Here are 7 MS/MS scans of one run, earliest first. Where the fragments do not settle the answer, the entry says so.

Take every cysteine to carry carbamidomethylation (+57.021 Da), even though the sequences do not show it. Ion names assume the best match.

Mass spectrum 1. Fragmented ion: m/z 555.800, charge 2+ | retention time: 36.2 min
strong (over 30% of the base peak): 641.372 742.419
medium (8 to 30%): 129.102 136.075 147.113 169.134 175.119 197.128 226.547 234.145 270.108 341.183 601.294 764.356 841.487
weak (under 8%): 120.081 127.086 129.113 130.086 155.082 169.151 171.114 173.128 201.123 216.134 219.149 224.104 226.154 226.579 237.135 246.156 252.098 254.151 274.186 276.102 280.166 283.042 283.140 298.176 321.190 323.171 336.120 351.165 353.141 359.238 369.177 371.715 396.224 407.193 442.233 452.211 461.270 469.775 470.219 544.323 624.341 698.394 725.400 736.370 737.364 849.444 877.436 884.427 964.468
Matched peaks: 175.12 (y1), 246.16 (y2), 359.24 (y3), 544.32 (y5), 641.37 (y6), 321.19 (y6^2), 742.42 (y7), 371.72 (y7^2), 841.49 (y8), 469.78 (y9^2), 270.11 (b3), 369.18 (b4), 470.22 (b5), 624.34 (y6-17), 725.40 (y7-17), 252.10 (b3-18), 351.17 (b4-18), 452.21 (b5-18), 341.18 (a4), 442.23 (a5), 127.09 (internal-GP-28), 155.08 (internal-GP), 169.13 (internal-PV-28), 173.13 (internal-VT-28), 197.13 (internal-PV), 201.12 (internal-VT), 254.15 (internal-GPV), 280.17 (internal-PVT-18), 283.14 (internal-PGQ), 298.18 (internal-PVT), 396.22 (internal-PGQI), 129.11 (immonium R)
Suggested sequence: DGPVTPGQIAR (prob. 0.99)
Explained intensity: 64%
Cleavages seen: 8 of 10
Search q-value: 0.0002
Protein match: Threonine--tRNA ligase (thrS, H9UC13)
Measured neutral mass: 1109.585 Da
Termini: one end was not made by the enzyme

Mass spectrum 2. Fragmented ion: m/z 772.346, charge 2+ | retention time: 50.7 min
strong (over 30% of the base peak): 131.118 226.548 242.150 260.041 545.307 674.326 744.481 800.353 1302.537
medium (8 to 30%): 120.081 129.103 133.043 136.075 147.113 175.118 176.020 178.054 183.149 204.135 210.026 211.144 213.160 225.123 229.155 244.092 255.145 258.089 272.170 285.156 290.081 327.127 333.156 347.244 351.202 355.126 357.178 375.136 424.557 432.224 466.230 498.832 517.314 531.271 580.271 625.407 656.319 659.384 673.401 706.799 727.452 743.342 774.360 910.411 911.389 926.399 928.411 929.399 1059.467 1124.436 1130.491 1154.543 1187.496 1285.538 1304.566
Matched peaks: 147.11 (y1), 204.14 (y2), 351.20 (y3), 466.23 (y4), 580.27 (y5), 743.34 (y6), 800.35 (y7), 928.41 (y8), 1059.47 (y9), 1130.49 (y10), 1187.50 (y11), 1302.54 (y12), 242.15 (b2), 357.18 (b3), 129.10 (y1-18), 910.41 (y8-18), 911.39 (y8-17), 706.80 (y13-18^2), 225.12 (b2-17), 244.09 (internal-N(+0.98)GA), 375.14 (internal-N(+0.98)GAM), 120.08 (immonium F), 136.08 (immonium Y)
Suggested sequence: LQN(+0.98)GAMQGYNDFGK (prob. 0.99)
Explained intensity: 36%
Cleavages seen: 12 of 13
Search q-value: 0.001
Protein match: Phospholipid-binding protein, PBP family (Ferpe_0486, H9UAT1)
Measured neutral mass: 1542.677 Da

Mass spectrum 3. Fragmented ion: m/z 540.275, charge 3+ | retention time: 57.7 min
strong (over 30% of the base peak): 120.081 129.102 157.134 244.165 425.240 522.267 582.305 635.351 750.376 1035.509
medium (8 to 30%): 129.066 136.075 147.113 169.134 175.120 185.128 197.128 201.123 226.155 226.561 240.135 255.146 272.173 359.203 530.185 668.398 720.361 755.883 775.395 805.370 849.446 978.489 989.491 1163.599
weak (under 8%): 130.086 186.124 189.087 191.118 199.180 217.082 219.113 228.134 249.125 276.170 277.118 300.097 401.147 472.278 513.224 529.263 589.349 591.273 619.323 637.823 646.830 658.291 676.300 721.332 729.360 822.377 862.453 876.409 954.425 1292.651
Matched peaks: 147.11 (y1), 244.17 (y2), 472.28 (y4), 668.40 (y6), 129.07 (b2), 721.33 (b6), 822.38 (b7), 129.10 (y1-18), 130.09 (y1-17), 226.16 (y2-18), 120.08 (immonium F)
Suggested sequence: AGFKW(+15.99)DTEPVIDPK (prob. 0.70)
Measured neutral mass: 1617.803 Da

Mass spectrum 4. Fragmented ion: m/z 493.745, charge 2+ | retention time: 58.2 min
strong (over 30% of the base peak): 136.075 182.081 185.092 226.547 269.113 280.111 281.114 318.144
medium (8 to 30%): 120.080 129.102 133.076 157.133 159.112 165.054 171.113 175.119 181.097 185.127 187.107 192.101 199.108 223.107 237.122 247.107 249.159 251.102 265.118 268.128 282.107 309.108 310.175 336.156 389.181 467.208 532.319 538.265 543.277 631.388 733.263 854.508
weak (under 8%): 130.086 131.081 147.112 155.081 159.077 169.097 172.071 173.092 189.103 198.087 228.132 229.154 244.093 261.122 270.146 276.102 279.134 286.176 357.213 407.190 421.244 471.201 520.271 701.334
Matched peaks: 182.08 (y1), 269.11 (y2), 467.21 (y4), 265.12 (b2), 336.16 (b3), 520.27 (b5), 251.10 (y2-18), 247.11 (b2-18), 318.14 (b3-18), 237.12 (a2), 270.15 (internal-APT), 286.18 (internal-TAI), 357.21 (internal-TAIA), 136.08 (immonium Y)
Suggested sequence: YTAIAPTSY (prob. 0.98)
Explained intensity: 34%
Cleavages seen: 5 of 8
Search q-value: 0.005
Protein match: Uncharacterized protein (Ferpe_1343, H9UD27)
Measured neutral mass: 985.475 Da
Termini: one end was not made by the enzyme

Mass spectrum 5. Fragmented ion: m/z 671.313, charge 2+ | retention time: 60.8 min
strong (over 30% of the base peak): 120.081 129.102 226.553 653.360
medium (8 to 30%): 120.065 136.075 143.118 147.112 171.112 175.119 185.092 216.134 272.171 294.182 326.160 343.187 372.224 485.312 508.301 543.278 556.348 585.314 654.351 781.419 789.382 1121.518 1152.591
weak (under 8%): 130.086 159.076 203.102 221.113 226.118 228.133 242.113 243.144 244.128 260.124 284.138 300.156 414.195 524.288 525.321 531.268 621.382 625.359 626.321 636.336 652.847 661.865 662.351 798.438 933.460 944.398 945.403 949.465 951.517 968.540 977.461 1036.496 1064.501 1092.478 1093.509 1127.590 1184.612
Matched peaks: 120.07 (y1), 221.11 (y2), 343.19 (b2), 626.32 (b4), 789.38 (b5), 977.46 (b7), 1064.50 (b8), 1121.52 (b9), 203.10 (y2-18), 260.12 (y3-18), 326.16 (b2-17), 949.47 (a7), 1036.50 (a8), 136.08 (immonium Y)
Suggested sequence: WRPWYSTSGTT (prob. 0.99)
Explained intensity: 17%
Cleavages seen: 7 of 10
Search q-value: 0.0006
Protein match: Uncharacterized protein (Ferpe_1343, H9UD27)
Measured neutral mass: 1340.611 Da
Termini: one end was not made by the enzyme

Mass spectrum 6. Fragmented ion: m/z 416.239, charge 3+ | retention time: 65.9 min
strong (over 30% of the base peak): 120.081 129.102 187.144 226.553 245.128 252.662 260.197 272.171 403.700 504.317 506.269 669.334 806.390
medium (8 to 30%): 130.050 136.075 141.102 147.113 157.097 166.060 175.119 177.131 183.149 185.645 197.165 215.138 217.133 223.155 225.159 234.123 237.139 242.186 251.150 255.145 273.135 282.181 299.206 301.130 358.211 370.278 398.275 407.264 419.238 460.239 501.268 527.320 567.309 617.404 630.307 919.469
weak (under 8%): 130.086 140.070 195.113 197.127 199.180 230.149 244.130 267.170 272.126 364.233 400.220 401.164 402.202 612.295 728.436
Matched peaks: 147.11 (y1), 260.20 (y2), 407.26 (y3), 504.32 (y4), 252.66 (y4^2), 617.40 (y5), 230.15 (b2), 402.20 (b4), 501.27 (b5), 630.31 (b6), 129.10 (y1-18), 130.09 (y1-17), 242.19 (y2-18), 612.30 (b6-18), 272.13 (internal-DGV), 358.21 (internal-LPF), 400.22 (internal-KDGV), 401.16 (internal-DGVQ(+0.98)), 120.08 (immonium F)
Suggested sequence: TKDGVQ(+0.98)LPFLK (prob. 0.99)
Explained intensity: 29%
Cleavages seen: 8 of 10
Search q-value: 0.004
Protein match: ABC-type dipeptide transport system, periplasmic component (Ferpe_1837, H9UEE5)
Measured neutral mass: 1245.695 Da

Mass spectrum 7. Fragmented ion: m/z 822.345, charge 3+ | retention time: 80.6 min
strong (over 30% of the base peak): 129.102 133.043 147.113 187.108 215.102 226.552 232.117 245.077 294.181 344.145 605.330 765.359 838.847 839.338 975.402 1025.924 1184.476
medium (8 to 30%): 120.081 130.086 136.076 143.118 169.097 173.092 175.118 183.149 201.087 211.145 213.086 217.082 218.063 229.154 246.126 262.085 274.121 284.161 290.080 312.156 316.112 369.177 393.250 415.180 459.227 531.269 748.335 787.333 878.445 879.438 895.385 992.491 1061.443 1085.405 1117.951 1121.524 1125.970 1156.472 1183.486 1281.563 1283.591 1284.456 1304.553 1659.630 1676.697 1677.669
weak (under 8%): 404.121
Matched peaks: none made
Suggested sequence: not identified
Measured neutral mass: 2464.013 Da

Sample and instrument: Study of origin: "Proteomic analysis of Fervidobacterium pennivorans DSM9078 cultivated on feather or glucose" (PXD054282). Sample organism: Fervidobacterium pennivorans DSM 9078. Recorded for this sample: strain: DSM 9078; genome: CP003260. Proteins were digested with trypsin. Data were collected on Orbitrap Exploris 480.